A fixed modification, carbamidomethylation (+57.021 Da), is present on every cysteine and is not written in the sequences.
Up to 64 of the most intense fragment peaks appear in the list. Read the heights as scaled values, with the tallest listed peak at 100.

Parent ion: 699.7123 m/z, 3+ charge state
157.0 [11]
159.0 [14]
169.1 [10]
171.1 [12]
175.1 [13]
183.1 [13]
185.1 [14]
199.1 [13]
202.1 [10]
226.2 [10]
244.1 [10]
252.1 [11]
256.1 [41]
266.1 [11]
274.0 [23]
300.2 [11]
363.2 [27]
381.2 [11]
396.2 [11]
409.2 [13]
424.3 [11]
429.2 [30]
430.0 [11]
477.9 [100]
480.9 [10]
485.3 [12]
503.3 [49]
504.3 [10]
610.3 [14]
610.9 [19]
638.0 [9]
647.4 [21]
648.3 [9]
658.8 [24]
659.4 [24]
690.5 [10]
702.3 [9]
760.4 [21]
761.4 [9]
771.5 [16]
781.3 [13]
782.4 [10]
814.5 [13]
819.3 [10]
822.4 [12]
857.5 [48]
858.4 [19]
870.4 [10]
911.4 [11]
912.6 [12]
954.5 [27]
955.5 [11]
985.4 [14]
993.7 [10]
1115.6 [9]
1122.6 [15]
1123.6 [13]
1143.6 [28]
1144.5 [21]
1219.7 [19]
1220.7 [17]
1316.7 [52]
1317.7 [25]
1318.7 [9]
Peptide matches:
- SSVVSPSHPPPAPPLGSPPGPK(+8) (99%)
Modifications: a heavy SILAC label on K22 | Chemical formula: C89[13C]6H149N23[15N]2O28 | Mass error: +0.2 ppm | Matched intensity: 64% | Bond coverage: 12 of 21 | Species: Homo sapiens | Observed mass: 2096.115 Da | Order not fixed by the main ion series: V4-S5, P6-H8, P11-A12, G16-S17, P18-G20, P21-K22
What each peak is: 252.1 (y2+), 503.3 (y5+), 647.4 (y7+), 760.4 (y8+), 857.5 (y9+), 429.2 (y9++), 954.5 (y10+), 477.9 (y10++), 1122.6 (y12+), 1219.7 (y13+), 610.3 (y13++), 1316.7 (y14+), 658.8 (y14++), 819.3 (y17++), 912.6 (y19++), 175.1 (b2+), 274.0 (b3+), 781.3 (b8+), 1143.6 (b12+), 157.0 (b2-H2O+), 256.1 (b3-H2O+), 485.3 (y15+++ or y5-H2O+), 504.3 (y5+ M+1), 648.3 (y7+ M+1), 761.4 (y8+ M+1), 858.4 (y9+ M+1), 955.5 (y10+ M+1), 1123.6 (y12+ M+1), 1144.5 (b12+ M+1), 1220.7 (y13+ M+1), 1317.7 (y14+ M+1)

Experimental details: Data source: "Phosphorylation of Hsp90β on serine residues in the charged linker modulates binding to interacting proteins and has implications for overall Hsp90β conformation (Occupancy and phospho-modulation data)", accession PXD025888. Sample from Homo sapiens. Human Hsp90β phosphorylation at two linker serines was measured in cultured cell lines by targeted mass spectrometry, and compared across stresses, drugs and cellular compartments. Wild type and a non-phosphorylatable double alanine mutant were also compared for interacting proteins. Run on Orbitrap Fusion. Fragments were measured at unit resolution, so match them within 0.5 m/z.